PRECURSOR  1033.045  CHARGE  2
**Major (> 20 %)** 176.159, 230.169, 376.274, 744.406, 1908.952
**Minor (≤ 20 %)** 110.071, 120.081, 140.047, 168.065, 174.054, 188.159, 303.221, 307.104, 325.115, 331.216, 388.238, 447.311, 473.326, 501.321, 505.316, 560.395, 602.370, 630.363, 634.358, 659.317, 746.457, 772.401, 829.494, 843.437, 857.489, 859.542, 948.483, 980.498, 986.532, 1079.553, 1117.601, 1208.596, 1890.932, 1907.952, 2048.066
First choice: [TMT6plex]-TGLENLENW[Dioxidation]LEEK[TMT6plex]
Match probability: 85%
Runners-up: none close
Mods: a TMT 6/10/11-plex tag on the N-terminus, dioxidation on W9 and a TMT 6/10/11-plex tag on K13; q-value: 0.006; Protein match: Receptor expression-enhancing protein (NEMVEDRAFT_v1g231023, A7SW66); Neutral mass: 2064.075 Da; Residues whose order the peaks leave open: N8-L10
Assigned peaks: 376.274 [y1+]; 505.316 [y2+]; 634.358 [y3+]; 1079.553 [y6+]; 1208.596 [y7+]; 331.216 [b1+]; 388.238 [b2+]; 501.321 [b3+]; 630.363 [b4+]; 744.406 [b5+]; 857.489 [b6+]; 986.532 [b7+]; 948.483 [y5-NH3+]; 303.221 [a1+]; 473.326 [a3+]; 602.370 [a4+]; 829.494 [a6+]; 230.169 [intact tag]

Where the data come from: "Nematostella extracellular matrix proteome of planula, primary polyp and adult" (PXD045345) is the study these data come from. The sample analysed here came from Nematostella vectensis. Recorded for this sample: material: decellularized mesoglea (extracellular matrix). The peptides result from digestion with trypsin. Mass spectrometer: Q Exactive.